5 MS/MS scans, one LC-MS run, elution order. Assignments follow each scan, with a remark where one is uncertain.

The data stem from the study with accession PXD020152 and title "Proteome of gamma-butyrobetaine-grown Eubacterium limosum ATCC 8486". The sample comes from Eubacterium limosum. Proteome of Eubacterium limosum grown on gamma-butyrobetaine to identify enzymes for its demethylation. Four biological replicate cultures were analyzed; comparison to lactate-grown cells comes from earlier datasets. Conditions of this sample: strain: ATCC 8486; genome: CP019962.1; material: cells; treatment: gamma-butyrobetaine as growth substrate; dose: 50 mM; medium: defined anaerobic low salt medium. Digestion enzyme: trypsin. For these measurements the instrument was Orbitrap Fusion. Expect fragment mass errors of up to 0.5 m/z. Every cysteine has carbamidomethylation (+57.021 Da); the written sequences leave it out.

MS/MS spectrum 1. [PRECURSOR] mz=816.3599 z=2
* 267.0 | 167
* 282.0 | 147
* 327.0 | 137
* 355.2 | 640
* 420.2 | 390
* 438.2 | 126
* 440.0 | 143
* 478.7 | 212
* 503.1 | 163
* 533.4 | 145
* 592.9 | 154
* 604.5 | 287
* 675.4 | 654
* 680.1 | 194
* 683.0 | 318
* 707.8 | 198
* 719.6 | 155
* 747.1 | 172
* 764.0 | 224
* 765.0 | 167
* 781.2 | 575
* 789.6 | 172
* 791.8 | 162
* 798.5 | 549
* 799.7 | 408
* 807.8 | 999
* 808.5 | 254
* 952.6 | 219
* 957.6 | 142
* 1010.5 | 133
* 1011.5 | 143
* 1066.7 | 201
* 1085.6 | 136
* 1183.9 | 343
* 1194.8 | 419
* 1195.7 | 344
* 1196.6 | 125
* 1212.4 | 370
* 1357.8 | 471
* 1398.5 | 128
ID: NCYQNYNAAIN(+0.98)ASK 95%
Chemical formula: C68H102N20O25S
Mass error: +0.4 ppm
Bonds covered: 10 of 13
Annotation:
* 267.0 | 167 [n/a]
* 282.0 | 147 [n/a]
* 327.0 | 137 [n/a]
* 355.2 | 640 [n/a]
* 420.2 | 390 [y4+ or b3-H2O+]
* 438.2 | 126 [b3+]
* 440.0 | 143 [n/a]
* 478.7 | 212 [n/a]
* 503.1 | 163 [n/a]
* 533.4 | 145 [y5+]
* 592.9 | 154 [n/a]
* 604.5 | 287 [y6+]
* 675.4 | 654 [y7+]
* 680.1 | 194 [n/a]
* 683.0 | 318 [n/a]
* 707.8 | 198 [n/a]
* 719.6 | 155 [n/a]
* 747.1 | 172 [n/a]
* 764.0 | 224 [n/a]
* 765.0 | 167 [n/a]
* 781.2 | 575 [n/a]
* 789.6 | 172 [y8+]
* 791.8 | 162 [n/a]
* 798.5 | 549 [n/a]
* 799.7 | 408 [n/a]
* 807.8 | 999 [precursor-H2O++]
* 808.5 | 254 [n/a]
* 952.6 | 219 [y9+]
* 957.6 | 142 [b7+]
* 1010.5 | 133 [b8-H2O+]
* 1011.5 | 143 [b8-NH3+]
* 1066.7 | 201 [y10+]
* 1085.6 | 136 [n/a]
* 1183.9 | 343 [n/a]
* 1194.8 | 419 [y11+]
* 1195.7 | 344 [y11+ M+1]
* 1196.6 | 125 [n/a]
* 1212.4 | 370 [b10+]
* 1357.8 | 471 [y12+]
* 1398.5 | 128 [b12+]

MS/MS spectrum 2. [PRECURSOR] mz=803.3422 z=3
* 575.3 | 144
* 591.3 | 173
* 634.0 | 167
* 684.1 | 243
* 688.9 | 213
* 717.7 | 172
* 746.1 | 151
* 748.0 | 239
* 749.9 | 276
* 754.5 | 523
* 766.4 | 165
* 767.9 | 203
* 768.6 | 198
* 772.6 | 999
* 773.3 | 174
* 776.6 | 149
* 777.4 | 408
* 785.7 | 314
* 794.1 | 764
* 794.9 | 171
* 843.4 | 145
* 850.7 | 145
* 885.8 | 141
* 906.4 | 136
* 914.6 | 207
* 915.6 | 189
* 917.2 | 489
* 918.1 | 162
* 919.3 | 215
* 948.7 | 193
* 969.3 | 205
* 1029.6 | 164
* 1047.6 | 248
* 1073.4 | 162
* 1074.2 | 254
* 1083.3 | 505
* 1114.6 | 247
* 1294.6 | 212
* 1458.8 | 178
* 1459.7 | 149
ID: NSNCVNCGN(+0.98)CIAECPTGALAPK 35% or NSNCVN(+0.98)CGNCIAECPTGALAPK 30% or NSN(+0.98)CVNCGNCIAECPTGALAPK 15% or N(+0.98)SNCVNCGNCIAECPTGALAPK 10%
Too few site-determining ions to place the modification firmly.
Annotation (best match):
* 575.3 | 144 [b5+]
* 591.3 | 173 [b10++]
* 634.0 | 167 [n/a]
* 684.1 | 243 [n/a]
* 688.9 | 213 [n/a]
* 717.7 | 172 [n/a]
* 746.1 | 151 [n/a]
* 748.0 | 239 [b13++]
* 749.9 | 276 [n/a]
* 754.5 | 523 [y8+]
* 766.4 | 165 [n/a]
* 767.9 | 203 [n/a]
* 768.6 | 198 [n/a]
* 772.6 | 999 [n/a]
* 773.3 | 174 [n/a]
* 776.6 | 149 [n/a]
* 777.4 | 408 [n/a]
* 785.7 | 314 [n/a]
* 794.1 | 764 [n/a]
* 794.9 | 171 [n/a]
* 843.4 | 145 [n/a]
* 850.7 | 145 [n/a]
* 885.8 | 141 [n/a]
* 906.4 | 136 [b8+]
* 914.6 | 207 [y9+]
* 915.6 | 189 [n/a]
* 917.2 | 489 [n/a]
* 918.1 | 162 [n/a]
* 919.3 | 215 [n/a]
* 948.7 | 193 [n/a]
* 969.3 | 205 [n/a]
* 1029.6 | 164 [n/a]
* 1047.6 | 248 [n/a]
* 1073.4 | 162 [n/a]
* 1074.2 | 254 [b20-H2O++]
* 1083.3 | 505 [b20++]
* 1114.6 | 247 [y11+]
* 1294.6 | 212 [b11+]
* 1458.8 | 178 [n/a]
* 1459.7 | 149 [n/a]

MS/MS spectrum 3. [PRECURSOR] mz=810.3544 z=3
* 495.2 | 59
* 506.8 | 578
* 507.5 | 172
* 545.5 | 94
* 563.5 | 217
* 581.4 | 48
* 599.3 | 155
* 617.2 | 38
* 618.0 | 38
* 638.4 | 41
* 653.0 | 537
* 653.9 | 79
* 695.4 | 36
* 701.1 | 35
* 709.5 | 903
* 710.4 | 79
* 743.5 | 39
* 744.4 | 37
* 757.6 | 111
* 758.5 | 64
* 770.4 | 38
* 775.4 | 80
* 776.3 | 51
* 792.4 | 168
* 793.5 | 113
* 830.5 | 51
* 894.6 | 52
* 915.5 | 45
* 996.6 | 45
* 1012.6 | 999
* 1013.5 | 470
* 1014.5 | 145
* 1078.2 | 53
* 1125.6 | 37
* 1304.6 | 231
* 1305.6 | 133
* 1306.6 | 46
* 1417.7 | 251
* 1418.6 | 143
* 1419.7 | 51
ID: GQNN(+0.98)VQGACDMGALPGDFTGYQK 35% or GQN(+0.98)NVQGACDMGALPGDFTGYQK 30% or GQ(+0.98)NNVQGACDMGALPGDFTGYQK 10% or GQNNVQ(+0.98)GACDMGALPGDFTGYQK 10%
Too few site-determining ions to place the modification firmly.
Annotation (best match):
* 495.2 | 59 [y4+]
* 506.8 | 578 [y9++]
* 507.5 | 172 [n/a]
* 545.5 | 94 [n/a]
* 563.5 | 217 [y10++]
* 581.4 | 48 [n/a]
* 599.3 | 155 [n/a]
* 617.2 | 38 [n/a]
* 618.0 | 38 [n/a]
* 638.4 | 41 [n/a]
* 653.0 | 537 [b13++]
* 653.9 | 79 [n/a]
* 695.4 | 36 [n/a]
* 701.1 | 35 [n/a]
* 709.5 | 903 [b14++]
* 710.4 | 79 [n/a]
* 743.5 | 39 [y6+]
* 744.4 | 37 [n/a]
* 757.6 | 111 [b15++]
* 758.5 | 64 [n/a]
* 770.4 | 38 [b8+]
* 775.4 | 80 [n/a]
* 776.3 | 51 [n/a]
* 792.4 | 168 [n/a]
* 793.5 | 113 [n/a]
* 830.5 | 51 [y15++]
* 894.6 | 52 [y17++]
* 915.5 | 45 [y8+]
* 996.6 | 45 [b20++]
* 1012.6 | 999 [y9+]
* 1013.5 | 470 [y9+ M+1]
* 1014.5 | 145 [n/a]
* 1078.2 | 53 [b21++]
* 1125.6 | 37 [y10+]
* 1304.6 | 231 [b13+]
* 1305.6 | 133 [b13+ M+1]
* 1306.6 | 46 [n/a]
* 1417.7 | 251 [b14+]
* 1418.6 | 143 [b14+ M+1]
* 1419.7 | 51 [n/a]

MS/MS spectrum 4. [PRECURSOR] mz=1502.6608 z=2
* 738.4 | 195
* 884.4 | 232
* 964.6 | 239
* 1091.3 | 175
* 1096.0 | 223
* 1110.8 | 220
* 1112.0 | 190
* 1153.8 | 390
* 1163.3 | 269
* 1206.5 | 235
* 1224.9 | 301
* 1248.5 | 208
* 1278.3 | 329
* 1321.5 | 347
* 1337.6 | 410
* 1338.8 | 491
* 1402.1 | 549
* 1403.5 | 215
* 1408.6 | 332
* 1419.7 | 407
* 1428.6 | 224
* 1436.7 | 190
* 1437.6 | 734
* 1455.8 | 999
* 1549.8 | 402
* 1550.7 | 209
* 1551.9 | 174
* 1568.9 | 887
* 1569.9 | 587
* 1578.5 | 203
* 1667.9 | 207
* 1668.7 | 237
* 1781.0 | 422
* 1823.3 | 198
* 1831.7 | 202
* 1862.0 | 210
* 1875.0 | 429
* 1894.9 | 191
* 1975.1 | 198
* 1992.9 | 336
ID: AMAYEDQN(+0.98)GNELVIDDDFGPATEYAVR 50% or AMAYEDQNGN(+0.98)ELVIDDDFGPATEYAVR 5%
Too few site-determining ions to place the modification firmly.
Annotation (best match):
* 738.4 | 195 [y6+]
* 884.4 | 232 [n/a]
* 964.6 | 239 [b9-NH3+]
* 1091.3 | 175 [n/a]
* 1096.0 | 223 [n/a]
* 1110.8 | 220 [y10+]
* 1112.0 | 190 [n/a]
* 1153.8 | 390 [n/a]
* 1163.3 | 269 [n/a]
* 1206.5 | 235 [b11-H2O+]
* 1224.9 | 301 [n/a]
* 1248.5 | 208 [n/a]
* 1278.3 | 329 [n/a]
* 1321.5 | 347 [n/a]
* 1337.6 | 410 [b12+]
* 1338.8 | 491 [n/a]
* 1402.1 | 549 [n/a]
* 1403.5 | 215 [n/a]
* 1408.6 | 332 [n/a]
* 1419.7 | 407 [b13-NH3+]
* 1428.6 | 224 [n/a]
* 1436.7 | 190 [b13+]
* 1437.6 | 734 [n/a]
* 1455.8 | 999 [y13+]
* 1549.8 | 402 [b14+]
* 1550.7 | 209 [b14+ M+1]
* 1551.9 | 174 [n/a]
* 1568.9 | 887 [y14+]
* 1569.9 | 587 [y14+ M+1]
* 1578.5 | 203 [n/a]
* 1667.9 | 207 [y15+]
* 1668.7 | 237 [y15+ M+1]
* 1781.0 | 422 [y16+]
* 1823.3 | 198 [n/a]
* 1831.7 | 202 [n/a]
* 1862.0 | 210 [n/a]
* 1875.0 | 429 [n/a]
* 1894.9 | 191 [b17+]
* 1975.1 | 198 [n/a]
* 1992.9 | 336 [n/a]

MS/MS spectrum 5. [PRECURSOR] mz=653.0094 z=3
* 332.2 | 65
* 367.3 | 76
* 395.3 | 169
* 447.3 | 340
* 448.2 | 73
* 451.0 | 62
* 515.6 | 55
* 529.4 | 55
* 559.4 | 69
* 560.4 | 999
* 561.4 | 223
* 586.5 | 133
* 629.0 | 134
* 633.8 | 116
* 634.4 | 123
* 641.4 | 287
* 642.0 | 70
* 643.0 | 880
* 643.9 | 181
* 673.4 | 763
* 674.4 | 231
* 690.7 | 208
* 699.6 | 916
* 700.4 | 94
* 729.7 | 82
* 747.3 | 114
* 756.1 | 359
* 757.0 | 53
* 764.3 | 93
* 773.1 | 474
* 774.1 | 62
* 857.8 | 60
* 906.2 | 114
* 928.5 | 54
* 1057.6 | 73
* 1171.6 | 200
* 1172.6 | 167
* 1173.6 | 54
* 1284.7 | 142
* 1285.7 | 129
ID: ELGLSEDALENLIIN(+0.98)NAK 80% or ELGLSEDALENLIINN(+0.98)AK 20%
Too few site-determining ions to place the modification firmly.
Annotation (best match):
* 332.2 | 65 [y3+]
* 367.3 | 76 [n/a]
* 395.3 | 169 [b4-H2O+]
* 447.3 | 340 [y4+]
* 448.2 | 73 [y4+ M+1]
* 451.0 | 62 [y8++]
* 515.6 | 55 [y9++]
* 529.4 | 55 [b10++]
* 559.4 | 69 [n/a]
* 560.4 | 999 [y5+]
* 561.4 | 223 [y5+ M+1]
* 586.5 | 133 [b11++]
* 629.0 | 134 [n/a]
* 633.8 | 116 [b12-H2O++]
* 634.4 | 123 [n/a]
* 641.4 | 287 [n/a]
* 642.0 | 70 [n/a]
* 643.0 | 880 [b12++]
* 643.9 | 181 [n/a]
* 673.4 | 763 [y6+]
* 674.4 | 231 [y6+ M+1]
* 690.7 | 208 [b13-H2O++]
* 699.6 | 916 [b13++]
* 700.4 | 94 [n/a]
* 729.7 | 82 [y13++]
* 747.3 | 114 [n/a]
* 756.1 | 359 [b14++]
* 757.0 | 53 [n/a]
* 764.3 | 93 [n/a]
* 773.1 | 474 [y14++]
* 774.1 | 62 [n/a]
* 857.8 | 60 [n/a]
* 906.2 | 114 [b17++]
* 928.5 | 54 [b9+]
* 1057.6 | 73 [b10+]
* 1171.6 | 200 [b11+]
* 1172.6 | 167 [b11+ M+1]
* 1173.6 | 54 [n/a]
* 1284.7 | 142 [b12+]
* 1285.7 | 129 [b12+ M+1]